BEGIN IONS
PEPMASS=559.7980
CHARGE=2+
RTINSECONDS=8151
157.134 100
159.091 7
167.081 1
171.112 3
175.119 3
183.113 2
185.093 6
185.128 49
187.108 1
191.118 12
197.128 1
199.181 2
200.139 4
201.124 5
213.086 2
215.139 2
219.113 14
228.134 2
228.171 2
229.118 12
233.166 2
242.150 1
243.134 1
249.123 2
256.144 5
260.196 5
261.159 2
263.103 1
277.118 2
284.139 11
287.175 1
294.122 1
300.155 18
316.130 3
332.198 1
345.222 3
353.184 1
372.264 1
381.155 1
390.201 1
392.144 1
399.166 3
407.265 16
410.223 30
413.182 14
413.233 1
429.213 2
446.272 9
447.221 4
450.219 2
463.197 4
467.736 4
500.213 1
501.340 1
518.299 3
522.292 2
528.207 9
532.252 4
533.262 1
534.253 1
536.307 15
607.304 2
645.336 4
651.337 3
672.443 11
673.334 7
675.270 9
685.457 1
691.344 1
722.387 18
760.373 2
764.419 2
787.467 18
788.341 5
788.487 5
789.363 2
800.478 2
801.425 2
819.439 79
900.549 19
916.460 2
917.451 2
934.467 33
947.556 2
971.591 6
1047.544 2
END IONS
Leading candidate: ALDPWEFLK
Probability correct: 0.99
Alternatives: none in contention
Mass error: +0.6 ppm
Intensity explained: 72%
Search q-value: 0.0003
Measured neutral mass: 1117.581 Da
Stretches of unproven order: L8-K9
Annotated peaks:
mz,ion
157.134,a2
159.091,Imm-W
185.093,internal DP-CO
185.128,b2
201.124,internal LD-CO
213.086,internal DP
229.118,internal LD
233.166,internal FL-CO
249.123,internal EF-CO
256.144,internal PW-CO
260.196,y2
261.159,internal FL
277.118,internal EF
284.139,internal PW
300.155,b3
316.130,internal WE
353.184,y5-NH3²⁺
390.201,internal EFL
399.166,internal DPW
407.265,y3
410.223,y6²⁺
413.182,internal PWE
463.197,internal WEF
467.736,y7²⁺
518.299,y4-H2O
528.207,internal DPWE
536.307,y4
673.334,internal PWEFL
722.387,y5
801.425,y6-H2O
819.439,y6
916.460,y7-H2O
934.467,y7
1047.544,y8
Further peaks fit a co-eluting peptide: FALDLLTGIR, charge 2, m/z 559.83; its peaks: y1 175.119, b2 219.113, b3 332.198, y3 345.222, y4 446.272, b4 447.221, y6 672.443, y7 787.467, y8 900.549, y9 971.591

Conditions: The sample comes from Aquifex aeolicus. The sample: strain: VF5; material: cells; medium: SME mineral medium with thiosulfate under H2/CO2; time: late exponential phase; extract: total protein extract (5% SDS), S-Trap digestion. Proteolysis was carried out with trypsin. Mass spectrometer: Q Exactive. Fragmentation method: HCD.